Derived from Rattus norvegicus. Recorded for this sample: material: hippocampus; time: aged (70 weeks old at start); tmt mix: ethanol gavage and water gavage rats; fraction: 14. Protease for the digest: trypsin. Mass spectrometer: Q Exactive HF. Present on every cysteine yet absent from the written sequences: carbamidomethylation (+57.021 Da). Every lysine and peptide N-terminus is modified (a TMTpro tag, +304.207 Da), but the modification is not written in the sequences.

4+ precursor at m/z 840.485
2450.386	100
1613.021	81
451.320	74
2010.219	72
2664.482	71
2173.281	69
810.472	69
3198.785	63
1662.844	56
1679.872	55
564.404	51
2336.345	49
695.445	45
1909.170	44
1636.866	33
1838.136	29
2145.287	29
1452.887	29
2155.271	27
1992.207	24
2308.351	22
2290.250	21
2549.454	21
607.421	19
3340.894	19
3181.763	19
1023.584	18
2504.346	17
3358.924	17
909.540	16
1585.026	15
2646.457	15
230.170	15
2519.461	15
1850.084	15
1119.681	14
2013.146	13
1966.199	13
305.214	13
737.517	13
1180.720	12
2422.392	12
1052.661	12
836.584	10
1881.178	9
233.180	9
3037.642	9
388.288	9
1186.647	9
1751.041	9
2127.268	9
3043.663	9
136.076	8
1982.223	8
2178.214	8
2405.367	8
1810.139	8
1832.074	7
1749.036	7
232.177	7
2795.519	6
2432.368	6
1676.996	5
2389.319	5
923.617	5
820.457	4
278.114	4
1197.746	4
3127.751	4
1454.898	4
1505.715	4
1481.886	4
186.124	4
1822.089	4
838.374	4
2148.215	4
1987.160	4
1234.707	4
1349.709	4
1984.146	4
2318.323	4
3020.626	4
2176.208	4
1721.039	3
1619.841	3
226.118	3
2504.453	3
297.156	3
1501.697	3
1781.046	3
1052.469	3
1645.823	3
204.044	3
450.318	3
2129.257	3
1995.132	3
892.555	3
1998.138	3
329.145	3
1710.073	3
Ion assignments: 136.076 is Imm-Y; 226.118 is PQ internal; 278.114 is YN internal; 297.156 is PQA internal; 305.214 is tag ion; 329.145 is NVD internal; 451.320 is y(1)+; 564.404 is y(2)+; 695.445 is y(3)+; 737.517 is b(1)+; 810.472 is y(4)+; 836.584 is b(2)+; 909.540 is y(5)+; 923.617 is b(3)+; 1023.584 is y(6)+; 1052.661 is b(4)+; 1180.720 is b(5)+; 1186.647 is y(7)+; 1349.709 is y(8)+; 1585.026 is a(6)+; 1613.021 is b(6)+; 1710.073 is b(7)+; 1810.139 is a(8)+; 1838.136 is b(8)+; 1881.178 is a(9)+; 1909.170 is b(9)+; 1982.223 is a(10)+; 1992.207 is b(10)-H2O+; 2010.219 is b(10)+; 2145.287 is a(11)+; 2155.271 is b(11)-H2O+; 2173.281 is b(11)+; 2290.250 is y(14)-NH3+; 2308.351 is a(12)+; 2318.323 is b(12)-H2O+; 2336.345 is b(12)+; 2422.392 is a(13)+; 2432.368 is b(13)-H2O+; 2450.386 is b(13)+; 2549.454 is b(14)+; 2646.457 is b(15)-H2O+; 2664.482 is b(15)+; 2795.519 is b(16)+; 3358.924 is parent+
Candidates, best first:
  KVSEQKPQATYYNVDMLK - 0.99
PTMs: only the fixed ones
Chemical formula: C127[13C]28H252N28[15N]8O42S
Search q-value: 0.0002